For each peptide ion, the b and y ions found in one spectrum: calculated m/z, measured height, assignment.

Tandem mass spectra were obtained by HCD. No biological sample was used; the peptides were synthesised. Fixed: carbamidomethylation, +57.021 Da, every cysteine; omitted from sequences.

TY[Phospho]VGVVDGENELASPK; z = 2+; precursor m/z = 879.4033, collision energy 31
> 147.113|6% = y1
> 244.166|12% = y2
> 331.198|13% = y3
> 345.085|100% = b2
> 402.235|5% = y4
> 444.153|33% = b3
> 444.227|2% = y8++
> 501.174|38% = b4
> 515.319|5% = y5
> 600.243|18% = b5
> 699.311|2% = b6
> 758.404|6% = y7
> 887.447|2% = y8
> 944.468|23% = y9
> 1059.495|47% = y10
> 1158.564|61% = y11
> 1257.632|10% = y12
> 1314.654|40% = y13
> 1413.722|17% = y14

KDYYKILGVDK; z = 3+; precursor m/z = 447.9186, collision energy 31
> 147.113|21% = y1
> 244.129|20% = b2
> 262.140|48% = y2
> 266.160|5% = y5++
> 349.679|5% = b5++
> 361.208|8% = y3
> 386.750|3% = y7++
> 406.221|11% = b6++
> 407.193|13% = b3
> 418.230|84% = y4
> 468.282|7% = y8++
> 531.314|100% = y5
> 549.813|15% = y9++
> 570.256|20% = b4
> 598.322|8% = b10++
> 607.327|36% = y10++
> 644.398|36% = y6
> 698.351|39% = b5
> 772.493|11% = y7
> 811.435|8% = b6
> 935.556|5% = y8

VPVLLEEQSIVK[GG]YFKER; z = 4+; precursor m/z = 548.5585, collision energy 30
> 175.119|6% = y1
> 197.128|17% = b2
> 296.197|7% = b3
> 304.162|4% = y2
> 371.698|1% = y5++
> 399.564|2% = y8+++
> 409.281|17% = b4
> 428.575|2% = y9+++
> 432.257|5% = y3
> 492.767|23% = y6++
> 522.365|17% = b5
> 542.301|68% = y7++
> 579.325|7% = y4
> 594.984|1% = y13+++
> 598.843|36% = y8++
> 642.359|100% = y9++
> 651.408|24% = b6
> 698.053|5% = y16+++
> 706.388|17% = y10++
> 742.388|17% = y5
> 770.910|11% = y11++
> 780.450|13% = b7
> 835.431|8% = y12++
> 891.973|8% = y13++
> 908.509|3% = b8
> 948.515|7% = y14++
> 984.526|7% = y6
> 995.541|1% = b9
> 998.049|1% = y15++
> 1083.595|5% = y7

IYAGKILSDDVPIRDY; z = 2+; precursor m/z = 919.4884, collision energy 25
> 533.308|25% = b5
> 646.392|75% = b6
> 663.346|100% = y5
> 745.896|25% = y13++
> 759.476|50% = b7
> 762.414|50% = y6
> 781.415|75% = y14++
> 828.951|25% = b15++
> 862.946|25% = y15++
> 877.441|25% = y7
> 1076.562|25% = b10
> 1079.500|75% = y9
> 1175.631|50% = b11
> 1192.584|75% = y10
> 1305.668|75% = y11

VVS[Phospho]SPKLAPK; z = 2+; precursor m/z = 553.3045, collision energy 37
> 147.113|26% = y1
> 199.144|17% = b2
> 244.166|100% = y2
> 315.203|25% = y3
> 327.221|12% = y6++
> 366.142|2% = b3
> 370.737|2% = y7++
> 428.287|15% = y4
> 556.382|7% = y5
> 653.434|53% = y6
> 740.466|11% = y7
> 907.465|6% = y8

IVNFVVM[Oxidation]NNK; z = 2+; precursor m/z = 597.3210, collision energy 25
> 147.113|2% = y1
> 213.160|64% = b2
> 261.156|3% = y2
> 327.203|39% = b3
> 375.199|9% = y3
> 434.223|3% = y7++
> 474.271|20% = b4
> 491.245|18% = y8++
> 522.234|21% = y4
> 540.779|7% = y9++
> 573.340|9% = b5
> 621.302|64% = y5
> 672.408|2% = b6
> 720.371|61% = y6
> 867.439|33% = y7
> 981.482|100% = y8
> 1080.551|9% = y9

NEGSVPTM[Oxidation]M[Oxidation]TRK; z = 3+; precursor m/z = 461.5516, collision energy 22
> 244.093|18% = b2
> 448.720|60% = y7++
> 498.254|9% = y8++
> 541.770|8% = y9++
> 570.281|100% = y10++
> 634.802|11% = y11++
> 896.433|3% = y7

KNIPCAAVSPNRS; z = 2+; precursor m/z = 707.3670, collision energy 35
> 243.145|16% = b2
> 262.151|1% = y2
> 356.229|40% = b3
> 471.247|1% = b9++
> 473.247|8% = y4
> 529.756|16% = y10++
> 560.279|14% = y5
> 586.298|4% = y11++
> 659.347|7% = y6
> 730.384|9% = y7
> 801.421|10% = y8
> 854.455|1% = b8
> 961.452|9% = y9
> 1058.505|100% = y10
> 1171.589|7% = y11
> 1285.632|5% = y12

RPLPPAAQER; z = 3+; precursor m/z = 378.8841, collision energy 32
> 175.119|15% = y1
> 232.653|8% = b4++
> 254.161|14% = b2
> 304.162|4% = y2
> 336.177|3% = y6++
> 367.245|100% = b3
> 384.704|2% = y7++
> 432.220|9% = y3
> 464.298|3% = b4
> 503.257|22% = y4
> 574.294|22% = y5
> 632.388|4% = b6
> 671.347|31% = y6

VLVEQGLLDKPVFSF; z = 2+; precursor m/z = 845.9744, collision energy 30
> 166.086|23% = y1
> 213.160|100% = b2
> 253.118|43% = y2
> 312.228|25% = b3
> 400.187|11% = y3
> 441.271|14% = b4
> 569.329|10% = b5
> 596.308|33% = y5
> 626.351|10% = b6
> 724.403|27% = y6
> 739.435|14% = b7
> 839.430|26% = y7
> 852.519|7% = b8
> 952.514|35% = y8
> 967.546|7% = b9
> 1065.598|8% = y9
> 1095.641|4% = b10
> 1122.619|37% = y10
> 1192.694|3% = b11
> 1250.678|11% = y11
> 1291.762|11% = b12
> 1379.721|20% = y12
> 1438.830|3% = b13
> 1478.789|10% = y13

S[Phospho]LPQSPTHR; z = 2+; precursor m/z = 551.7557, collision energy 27
> 175.119|2% = y1
> 411.714|100% = y7++
> 468.257|5% = y8++
> 510.278|8% = y4
> 597.310|12% = y5
> 725.369|11% = y6
> 822.422|17% = y7